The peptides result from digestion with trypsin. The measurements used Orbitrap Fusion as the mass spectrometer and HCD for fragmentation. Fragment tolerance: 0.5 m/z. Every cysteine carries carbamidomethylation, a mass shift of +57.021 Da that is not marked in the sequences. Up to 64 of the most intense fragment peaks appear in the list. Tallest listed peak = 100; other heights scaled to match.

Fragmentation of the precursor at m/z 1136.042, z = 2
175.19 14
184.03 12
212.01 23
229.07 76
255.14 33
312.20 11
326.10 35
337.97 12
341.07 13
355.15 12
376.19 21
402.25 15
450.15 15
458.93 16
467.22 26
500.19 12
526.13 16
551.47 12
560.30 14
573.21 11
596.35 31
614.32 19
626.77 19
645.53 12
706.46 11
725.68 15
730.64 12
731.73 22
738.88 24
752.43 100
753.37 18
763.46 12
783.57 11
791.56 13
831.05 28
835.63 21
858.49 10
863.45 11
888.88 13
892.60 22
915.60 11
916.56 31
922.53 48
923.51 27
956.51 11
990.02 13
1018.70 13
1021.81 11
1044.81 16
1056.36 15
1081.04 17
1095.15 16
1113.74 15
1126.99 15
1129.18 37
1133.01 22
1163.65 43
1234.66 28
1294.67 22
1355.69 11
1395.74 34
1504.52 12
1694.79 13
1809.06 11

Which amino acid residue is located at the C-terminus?
R, arginine.

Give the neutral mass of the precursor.
Multiplying (m/z − 1.00728) by 2 gives a neutral mass of 2270.069 Da.

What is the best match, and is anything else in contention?
NNFSGGADLTMLQGLGVEYER
Confidence in the match: high

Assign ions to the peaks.
175.19	y1 +R
467.22	y3 +YE
596.35	y4 +E
752.43	y6 +GV
922.53	y8 +GL
1163.65	y10 +LQ
1294.67	y11 +M
1395.74	y12 +T
1694.79	y15 +ADL
1809.06	y17 +GG
229.07	b2 +NN
376.19	b3 +F
763.46	b8
450.15	y3-NH3
212.01	b2-NH3
560.30	b6-NH3
858.49	b9-H2O
1126.99	parent-H2O++
753.37	y6 13C
923.51	y8 13C

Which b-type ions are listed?
b2, b3 and b8.

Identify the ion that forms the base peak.
At m/z 752.43 the ion is y6, which denotes the last 6 residues (GVEYER), charge 1+.

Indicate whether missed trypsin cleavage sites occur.
Count: 0.

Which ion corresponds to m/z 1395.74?
The peak at m/z 1395.74 comes from y12, that is, the last 12 residues (TMLQGLGVEYER), charge 1+.